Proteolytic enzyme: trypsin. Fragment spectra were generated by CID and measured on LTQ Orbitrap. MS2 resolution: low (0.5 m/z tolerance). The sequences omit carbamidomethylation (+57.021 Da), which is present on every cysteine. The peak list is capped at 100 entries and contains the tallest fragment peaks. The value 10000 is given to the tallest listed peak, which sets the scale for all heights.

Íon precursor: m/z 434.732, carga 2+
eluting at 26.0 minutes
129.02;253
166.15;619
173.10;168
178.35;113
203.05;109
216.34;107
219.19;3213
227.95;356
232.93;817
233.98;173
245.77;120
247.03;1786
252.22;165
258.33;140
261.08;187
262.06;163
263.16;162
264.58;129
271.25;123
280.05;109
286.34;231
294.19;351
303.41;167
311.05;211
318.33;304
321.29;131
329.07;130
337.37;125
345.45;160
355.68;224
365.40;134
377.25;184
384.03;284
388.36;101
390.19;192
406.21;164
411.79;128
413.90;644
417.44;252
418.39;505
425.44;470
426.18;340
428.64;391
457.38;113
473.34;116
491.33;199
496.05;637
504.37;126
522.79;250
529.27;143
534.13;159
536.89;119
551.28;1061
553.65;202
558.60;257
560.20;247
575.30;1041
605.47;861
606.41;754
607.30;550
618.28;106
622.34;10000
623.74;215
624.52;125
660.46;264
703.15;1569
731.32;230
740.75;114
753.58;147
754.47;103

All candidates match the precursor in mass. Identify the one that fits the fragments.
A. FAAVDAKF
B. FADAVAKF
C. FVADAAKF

C fits best.

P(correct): 95%
Peak labels: 166.15 [y1], 219.19 [a2], 247.03 [b2], 294.19 [y2], 318.33 [b3], 551.28 [y5], 575.30 [b6], 622.34 [y6]